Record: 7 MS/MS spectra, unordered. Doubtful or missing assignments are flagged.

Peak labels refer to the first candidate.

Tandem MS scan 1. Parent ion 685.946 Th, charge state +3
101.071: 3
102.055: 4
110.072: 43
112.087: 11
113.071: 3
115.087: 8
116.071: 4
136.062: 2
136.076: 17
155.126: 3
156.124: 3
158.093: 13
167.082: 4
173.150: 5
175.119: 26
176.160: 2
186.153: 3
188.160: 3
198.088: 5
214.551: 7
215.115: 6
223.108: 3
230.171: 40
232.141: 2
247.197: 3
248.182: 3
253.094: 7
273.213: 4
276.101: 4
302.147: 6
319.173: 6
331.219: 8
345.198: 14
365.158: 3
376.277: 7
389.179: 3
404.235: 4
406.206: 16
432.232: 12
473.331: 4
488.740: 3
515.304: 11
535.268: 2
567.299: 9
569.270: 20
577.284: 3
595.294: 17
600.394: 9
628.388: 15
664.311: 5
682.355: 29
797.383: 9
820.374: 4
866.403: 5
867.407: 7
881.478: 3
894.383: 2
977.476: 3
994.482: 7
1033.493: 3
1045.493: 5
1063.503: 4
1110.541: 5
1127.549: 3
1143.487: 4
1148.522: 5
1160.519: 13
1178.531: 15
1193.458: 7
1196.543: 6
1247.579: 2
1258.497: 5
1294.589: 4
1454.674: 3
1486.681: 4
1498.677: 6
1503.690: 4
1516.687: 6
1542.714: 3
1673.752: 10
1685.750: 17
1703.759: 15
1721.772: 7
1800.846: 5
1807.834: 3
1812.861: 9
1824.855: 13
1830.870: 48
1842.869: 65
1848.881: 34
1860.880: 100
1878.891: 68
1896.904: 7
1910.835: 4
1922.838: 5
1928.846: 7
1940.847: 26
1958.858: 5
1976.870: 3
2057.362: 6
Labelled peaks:
175.119 → y1 +R
232.141 → y2 +G
319.173 → y3 +S
406.206 → y4 +S
569.270 → y5 +Y
682.355 → y6 +L
797.383 → y7 +D
345.198 → b1 +(tmt)-D
432.232 → b2 +S
595.294 → b3 +Y
158.093 → y1-NH3
215.115 → y2-NH3
302.147 → y3-NH3
389.179 → y4-NH3
866.403 → y8-H3PO4
577.284 → b3-H2O
664.311 → b4-H3PO4
994.482 → b7-H3PO4
404.235 → a2
567.299 → a3
112.087 → imm. R-NH3
136.076 → imm. Y
230.171 → intact tag
Ranking:
1. (tmt)-DSYS(ph)SSRS(ph)DLYSSGR (prob. 0.40)
2. (tmt)-DSYSS(ph)SRS(ph)DLYSSGR (prob. 0.30)
3. (tmt)-DSYSSS(ph)RS(ph)DLYSSGR (prob. 0.20)

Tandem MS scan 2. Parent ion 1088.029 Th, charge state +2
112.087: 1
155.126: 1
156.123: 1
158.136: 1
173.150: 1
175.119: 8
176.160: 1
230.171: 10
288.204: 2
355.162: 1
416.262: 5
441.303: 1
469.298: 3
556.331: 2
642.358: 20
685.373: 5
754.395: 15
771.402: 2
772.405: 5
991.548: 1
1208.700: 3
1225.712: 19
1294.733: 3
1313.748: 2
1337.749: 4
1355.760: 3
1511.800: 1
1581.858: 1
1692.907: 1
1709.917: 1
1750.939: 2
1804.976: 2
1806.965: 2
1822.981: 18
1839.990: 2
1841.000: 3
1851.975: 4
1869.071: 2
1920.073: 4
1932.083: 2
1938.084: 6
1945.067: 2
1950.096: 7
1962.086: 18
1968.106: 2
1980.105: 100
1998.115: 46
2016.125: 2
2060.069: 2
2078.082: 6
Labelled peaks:
175.119 → y1 +R
288.204 → y2 +L
416.262 → y3 +Q
642.358 → y5 +PE
771.402 → y6 +E
1225.712 → y8 +PK(tmt)
1294.733 → y9-H3PO4
469.298 → b2-H3PO4
556.331 → b3-H3PO4
685.373 → b4-H3PO4
112.087 → imm. R-NH3
230.171 → intact tag
Ranking:
1. (ac)-S(ph)K(tmt)SES(ph)PK(tmt)EPEQLR (prob. 0.70)
2. (ac)-SK(tmt)S(ph)ES(ph)PK(tmt)EPEQLR (prob. 0.30)

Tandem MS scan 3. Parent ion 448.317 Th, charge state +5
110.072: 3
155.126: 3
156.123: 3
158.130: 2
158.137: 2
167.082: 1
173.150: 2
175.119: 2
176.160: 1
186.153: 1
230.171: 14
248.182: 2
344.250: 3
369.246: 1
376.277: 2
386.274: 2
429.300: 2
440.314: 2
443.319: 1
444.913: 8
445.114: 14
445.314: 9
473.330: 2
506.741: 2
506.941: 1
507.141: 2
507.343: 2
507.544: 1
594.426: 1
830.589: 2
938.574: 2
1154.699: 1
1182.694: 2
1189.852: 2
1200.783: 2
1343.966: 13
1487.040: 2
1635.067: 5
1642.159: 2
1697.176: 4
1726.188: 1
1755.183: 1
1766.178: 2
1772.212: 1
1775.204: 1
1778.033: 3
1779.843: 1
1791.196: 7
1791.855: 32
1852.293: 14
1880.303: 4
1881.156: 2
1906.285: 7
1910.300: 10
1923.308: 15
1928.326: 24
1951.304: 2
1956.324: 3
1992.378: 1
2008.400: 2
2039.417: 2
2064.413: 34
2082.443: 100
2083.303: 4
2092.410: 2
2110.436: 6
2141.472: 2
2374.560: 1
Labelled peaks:
376.277 → y1 +K(tmt)
830.589 → y3 +PK(tmt)
594.426 → y4²⁺ +K(tmt)
1642.159 → y6 +PK(tmt)
1852.293 → y8 +PL
386.274 → b1 +(tmt)-R
444.913 → precursor-NH3⁵⁺
230.171 → intact tag
445.114 → precursor-NH3⁵⁺ isotope
445.314 → precursor-NH3⁵⁺ 2nd isotope
Ranking:
1. (tmt)-RPLPK(tmt)K(tmt)PK(tmt)K(tmt) (prob. 0.90)

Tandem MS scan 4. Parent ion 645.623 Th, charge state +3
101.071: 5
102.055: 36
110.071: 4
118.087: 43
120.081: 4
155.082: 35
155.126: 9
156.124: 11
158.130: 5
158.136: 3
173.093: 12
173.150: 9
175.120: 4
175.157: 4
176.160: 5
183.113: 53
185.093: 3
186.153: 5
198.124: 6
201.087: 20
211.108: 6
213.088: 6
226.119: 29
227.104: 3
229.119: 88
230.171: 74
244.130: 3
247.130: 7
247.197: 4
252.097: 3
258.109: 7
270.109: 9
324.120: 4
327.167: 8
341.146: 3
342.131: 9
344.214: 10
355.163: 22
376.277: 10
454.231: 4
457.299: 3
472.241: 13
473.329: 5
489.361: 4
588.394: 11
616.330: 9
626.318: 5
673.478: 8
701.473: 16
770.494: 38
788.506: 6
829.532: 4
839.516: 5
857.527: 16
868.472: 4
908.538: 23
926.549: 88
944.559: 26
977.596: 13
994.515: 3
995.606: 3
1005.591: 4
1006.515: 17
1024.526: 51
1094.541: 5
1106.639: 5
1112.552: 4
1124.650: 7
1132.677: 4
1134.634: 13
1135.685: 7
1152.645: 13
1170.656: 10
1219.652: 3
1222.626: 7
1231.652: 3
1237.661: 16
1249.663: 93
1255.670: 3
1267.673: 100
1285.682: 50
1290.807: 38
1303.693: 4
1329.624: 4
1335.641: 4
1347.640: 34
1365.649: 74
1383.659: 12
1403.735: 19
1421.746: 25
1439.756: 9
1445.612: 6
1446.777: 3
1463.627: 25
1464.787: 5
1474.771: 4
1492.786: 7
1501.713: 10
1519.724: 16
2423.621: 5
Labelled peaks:
118.087 → y1 +V
247.130 → y2 +E
472.241 → y5 +PGA
344.214 → b1 +(tmt)-N
701.473 → b2 +K(tmt)
788.506 → b3 +S
1463.627 → b8
229.119 → y2-H2O
454.231 → y5-H2O
770.494 → b3-H2O
857.527 → b4-H3PO4
1024.526 → b5-H3PO4
1365.649 → b8-H3PO4
1445.612 → b8-H2O
1519.724 → b10-H3PO4
673.478 → a2
226.119 → int PGA
258.109 → int GAE
270.109 → int DPG
324.120 → int PED-H2O
341.146 → int DPGA
342.131 → int PED
355.163 → int PGAE
102.055 → imm. E
230.171 → intact tag
Ranking:
1. (tmt)-NK(tmt)SS(ph)S(ph)PEDPGAEV (prob. 0.65)
2. (tmt)-NK(tmt)S(ph)SS(ph)PEDPGAEV (prob. 0.35)

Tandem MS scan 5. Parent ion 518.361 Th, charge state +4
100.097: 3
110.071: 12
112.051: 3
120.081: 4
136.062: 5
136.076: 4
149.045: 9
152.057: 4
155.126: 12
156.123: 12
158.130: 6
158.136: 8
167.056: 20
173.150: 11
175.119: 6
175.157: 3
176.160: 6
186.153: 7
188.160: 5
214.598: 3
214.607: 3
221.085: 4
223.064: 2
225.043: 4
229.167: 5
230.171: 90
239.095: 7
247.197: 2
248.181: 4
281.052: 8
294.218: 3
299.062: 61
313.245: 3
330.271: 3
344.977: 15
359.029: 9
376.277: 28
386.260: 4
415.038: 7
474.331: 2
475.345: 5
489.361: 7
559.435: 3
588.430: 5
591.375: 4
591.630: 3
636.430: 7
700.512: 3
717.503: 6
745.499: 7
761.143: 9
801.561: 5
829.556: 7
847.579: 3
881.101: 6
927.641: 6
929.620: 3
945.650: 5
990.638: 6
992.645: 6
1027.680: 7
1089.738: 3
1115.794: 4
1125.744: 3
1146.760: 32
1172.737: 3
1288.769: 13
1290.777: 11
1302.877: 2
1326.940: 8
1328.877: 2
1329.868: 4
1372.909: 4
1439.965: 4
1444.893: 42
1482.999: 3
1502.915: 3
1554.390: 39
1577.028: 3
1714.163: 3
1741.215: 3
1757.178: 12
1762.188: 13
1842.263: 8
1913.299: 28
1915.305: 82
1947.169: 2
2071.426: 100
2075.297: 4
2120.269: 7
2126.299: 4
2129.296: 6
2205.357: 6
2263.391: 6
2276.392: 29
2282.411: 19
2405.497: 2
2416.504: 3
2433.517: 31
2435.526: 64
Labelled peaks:
376.277 → y1 +K(tmt)
475.345 → y2 +V
588.430 → y3 +L
1115.794 → y6 +AVK(tmt)
745.499 → b3 +(tmt)-TGK(tmt)
1125.744 → b7
1482.999 → b8 +K(tmt)
717.503 → a3
230.171 → intact tag
Ranking:
1. (tmt)-TGK(tmt)PIAVK(tmt)LVK(tmt) (prob. 0.90)

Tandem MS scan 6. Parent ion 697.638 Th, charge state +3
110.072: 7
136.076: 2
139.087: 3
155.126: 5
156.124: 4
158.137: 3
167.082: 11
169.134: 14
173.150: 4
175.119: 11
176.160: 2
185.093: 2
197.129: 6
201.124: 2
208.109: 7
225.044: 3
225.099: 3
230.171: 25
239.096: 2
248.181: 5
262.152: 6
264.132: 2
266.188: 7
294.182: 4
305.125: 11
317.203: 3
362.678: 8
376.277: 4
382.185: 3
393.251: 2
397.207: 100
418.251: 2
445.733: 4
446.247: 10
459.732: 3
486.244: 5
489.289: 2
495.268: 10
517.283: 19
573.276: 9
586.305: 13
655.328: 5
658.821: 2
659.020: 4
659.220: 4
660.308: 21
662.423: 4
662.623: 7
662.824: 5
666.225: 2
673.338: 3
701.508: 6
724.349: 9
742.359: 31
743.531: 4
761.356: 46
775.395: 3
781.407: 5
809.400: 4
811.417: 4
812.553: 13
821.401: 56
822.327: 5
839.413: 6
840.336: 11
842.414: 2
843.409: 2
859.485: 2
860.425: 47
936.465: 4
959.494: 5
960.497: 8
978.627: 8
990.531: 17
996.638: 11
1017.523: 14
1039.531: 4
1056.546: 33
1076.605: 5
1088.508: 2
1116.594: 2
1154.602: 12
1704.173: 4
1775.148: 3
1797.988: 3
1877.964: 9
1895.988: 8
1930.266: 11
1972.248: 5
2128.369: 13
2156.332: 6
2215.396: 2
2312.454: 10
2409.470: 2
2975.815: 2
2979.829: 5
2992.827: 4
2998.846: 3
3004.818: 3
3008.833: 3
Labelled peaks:
175.119 → y1 +R
262.152 → y2 +S
486.244 → y4 +SH
573.276 → y5 +S
660.308 → y6 +S
761.356 → y7 +T
860.425 → y8 +V
959.494 → y9 +V
1056.546 → y10 +P
317.203 → b1 +(tmt)-S
446.247 → b2 +E
517.283 → b3 +A
382.185 → y3-NH3
842.414 → y8-H2O
655.328 → y13-H3PO4²⁺
586.305 → b4-H3PO4
673.338 → b5-H3PO4
840.336 → b6-H3PO4
418.251 → a2
489.289 → a3
294.182 → int PPV
393.251 → int PPVV
110.072 → imm. H
230.171 → intact tag
Ranking:
1. (tmt)-SEAS(ph)SS(ph)PPVVTSSSHSR (prob. 0.90)
2. (tmt)-SEASS(ph)S(ph)PPVVTSSSHSR (prob. 0.05)

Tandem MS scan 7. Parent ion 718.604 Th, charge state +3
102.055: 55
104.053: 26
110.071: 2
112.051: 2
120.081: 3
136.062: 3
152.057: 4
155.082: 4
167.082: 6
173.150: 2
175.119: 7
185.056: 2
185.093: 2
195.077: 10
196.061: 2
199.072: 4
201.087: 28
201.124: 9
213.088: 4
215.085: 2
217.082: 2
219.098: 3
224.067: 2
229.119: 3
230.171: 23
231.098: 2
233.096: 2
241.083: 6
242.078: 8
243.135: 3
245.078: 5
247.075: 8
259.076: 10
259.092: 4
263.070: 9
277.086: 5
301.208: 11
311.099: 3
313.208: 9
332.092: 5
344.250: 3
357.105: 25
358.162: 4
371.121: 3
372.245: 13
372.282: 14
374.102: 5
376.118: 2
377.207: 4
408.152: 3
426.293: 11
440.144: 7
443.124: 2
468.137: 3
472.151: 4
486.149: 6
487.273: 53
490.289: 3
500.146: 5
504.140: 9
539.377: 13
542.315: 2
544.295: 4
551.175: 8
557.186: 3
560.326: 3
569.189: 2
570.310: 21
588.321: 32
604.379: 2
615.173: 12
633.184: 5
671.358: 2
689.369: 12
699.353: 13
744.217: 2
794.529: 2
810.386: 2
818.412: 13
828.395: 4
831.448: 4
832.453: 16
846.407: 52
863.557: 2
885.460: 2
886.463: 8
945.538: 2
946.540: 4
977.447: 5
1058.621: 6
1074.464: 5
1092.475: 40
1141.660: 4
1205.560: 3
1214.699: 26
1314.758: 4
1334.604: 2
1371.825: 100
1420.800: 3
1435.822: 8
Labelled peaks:
219.098 → y2 +EA
301.208 → b1 +(tmt)-A
372.245 → b2 +A
487.273 → b3 +D
588.321 → b4 +T
846.407 → b6 +EE
977.447 → b7 +M
1092.475 → b8 +D
1205.560 → b9 +I
1334.604 → b10 +E
201.087 → y2-H2O
570.310 → b4-H2O
699.353 → b5-H2O
828.395 → b6-H2O
1074.464 → b8-H2O
344.250 → a2
560.326 → a4
818.412 → a6
358.162 → int DIE
376.118 → int EMD
102.055 → imm. E
104.053 → imm. M
230.171 → intact tag
Ranking:
1. (tmt)-AADTEEMDIEM(ox)DS(ph)GDEA (prob. 0.99)

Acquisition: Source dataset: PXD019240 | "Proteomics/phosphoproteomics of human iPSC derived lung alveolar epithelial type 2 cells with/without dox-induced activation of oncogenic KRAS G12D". Origin (species): Homo sapiens. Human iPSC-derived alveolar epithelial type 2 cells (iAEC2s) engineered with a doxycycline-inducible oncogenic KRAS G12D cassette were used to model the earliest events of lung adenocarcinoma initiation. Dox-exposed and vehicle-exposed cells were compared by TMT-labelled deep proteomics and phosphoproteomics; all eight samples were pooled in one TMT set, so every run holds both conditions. The sample was digested using trypsin. The mass spectrometer used for acquisition was Q Exactive HF-X. These are deconvoluted peaks, so an ion of higher charge, the precursor included, can appear at its 1+ m/z.